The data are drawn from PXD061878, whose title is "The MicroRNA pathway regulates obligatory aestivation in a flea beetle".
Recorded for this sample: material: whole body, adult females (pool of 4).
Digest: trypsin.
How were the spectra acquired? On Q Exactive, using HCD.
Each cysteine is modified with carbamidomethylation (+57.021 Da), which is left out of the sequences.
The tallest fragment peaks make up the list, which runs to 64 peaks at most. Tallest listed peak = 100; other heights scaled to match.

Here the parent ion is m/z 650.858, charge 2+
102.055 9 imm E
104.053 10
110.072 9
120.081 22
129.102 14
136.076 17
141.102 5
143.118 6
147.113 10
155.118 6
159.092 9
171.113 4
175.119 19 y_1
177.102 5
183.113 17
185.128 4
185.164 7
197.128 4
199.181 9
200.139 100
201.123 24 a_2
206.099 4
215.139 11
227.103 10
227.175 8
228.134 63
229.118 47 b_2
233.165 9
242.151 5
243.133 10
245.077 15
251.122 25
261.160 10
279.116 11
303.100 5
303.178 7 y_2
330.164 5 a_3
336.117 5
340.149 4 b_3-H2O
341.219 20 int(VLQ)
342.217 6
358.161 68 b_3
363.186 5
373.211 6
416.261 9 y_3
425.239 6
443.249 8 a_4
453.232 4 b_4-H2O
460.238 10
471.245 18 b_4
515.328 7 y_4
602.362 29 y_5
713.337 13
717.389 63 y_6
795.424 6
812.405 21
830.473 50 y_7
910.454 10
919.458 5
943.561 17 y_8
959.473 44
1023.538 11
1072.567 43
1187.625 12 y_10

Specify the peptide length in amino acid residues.
11 residues in total.

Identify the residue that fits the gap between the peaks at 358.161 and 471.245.
The gap is 113.084, which matches leucine or isoleucine (L/I), residue mass 113.084.

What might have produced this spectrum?
#1 IDELIDSVLQR | 0.99

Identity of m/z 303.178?
The peak at m/z 303.178 is assigned to y_2, which represents the last 2 residues (QR), charge 1+.

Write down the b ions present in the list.
b2, b3 and b4.

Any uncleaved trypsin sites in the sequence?
No missed sites.